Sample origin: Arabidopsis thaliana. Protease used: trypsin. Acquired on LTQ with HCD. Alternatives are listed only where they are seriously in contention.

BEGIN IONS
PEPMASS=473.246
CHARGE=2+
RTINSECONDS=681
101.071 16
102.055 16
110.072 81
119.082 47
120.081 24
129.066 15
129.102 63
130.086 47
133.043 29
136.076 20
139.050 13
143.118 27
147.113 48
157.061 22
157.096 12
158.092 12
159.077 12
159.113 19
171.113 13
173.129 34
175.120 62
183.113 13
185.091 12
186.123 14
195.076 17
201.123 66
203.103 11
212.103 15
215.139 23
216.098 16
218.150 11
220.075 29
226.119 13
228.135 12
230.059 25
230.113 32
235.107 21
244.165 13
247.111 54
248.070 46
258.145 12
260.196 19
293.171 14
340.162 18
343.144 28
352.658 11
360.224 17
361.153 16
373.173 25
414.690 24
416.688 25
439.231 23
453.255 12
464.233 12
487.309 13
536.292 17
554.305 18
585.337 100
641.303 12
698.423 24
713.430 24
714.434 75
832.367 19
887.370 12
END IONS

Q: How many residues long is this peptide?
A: A total of 8 residues.

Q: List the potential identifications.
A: C(cam)SLPQNVK [0.95]

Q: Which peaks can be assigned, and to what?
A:
imm. Q	101.071
y1-H2O	129.102
y1-NH3	130.086
a1	133.043
y1	147.113
a2	220.075
b2-H2O	230.059
b2	248.070
y5++	293.171
internal PQN	340.162
b3-H2O	343.144
y3	360.224
b3	361.153
internal PQNV	439.231
y5	585.337
y6	698.423

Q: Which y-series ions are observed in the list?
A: y1, y3, y5 and y6.

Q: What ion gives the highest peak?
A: m/z 585.337 is identified as y5, representing the last 5 residues (PQNVK), charge 1+.

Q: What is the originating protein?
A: Protein ILITYHIA (ILA, F4I893), residues 1152 to 1159; number of other genes with the same peptide: 4.